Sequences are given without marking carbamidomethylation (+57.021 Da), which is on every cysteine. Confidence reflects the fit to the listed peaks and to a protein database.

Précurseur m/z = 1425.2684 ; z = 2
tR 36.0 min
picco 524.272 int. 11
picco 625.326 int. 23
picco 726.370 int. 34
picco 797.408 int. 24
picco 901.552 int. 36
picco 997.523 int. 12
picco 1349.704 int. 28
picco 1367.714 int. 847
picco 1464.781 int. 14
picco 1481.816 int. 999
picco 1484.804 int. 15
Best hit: N[Deamidated]LPPYARPRFLRLQESLATTETFK
Confidence: 0.70
Alternative assignments: NLPPYARPRFLRLQ[Deamidated]ESLATTETFK [0.10]; NLPPYARPRFLRLQESLATTETFK picked at isotope +1 [0.10]
From protein: Long-chain fatty acid transport protein 3 (SLC27A3, Q5K4L6); Observed mass: 2848.522 Da
Peak assignments (first sequence): y4 = 524.272; y5 = 625.326; y6 = 726.370; y7 = 797.408; y9 = 997.523; y12 = 1367.714; y12-H2O = 1349.704

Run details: Organism: Homo sapiens. Fragmentation by HCD.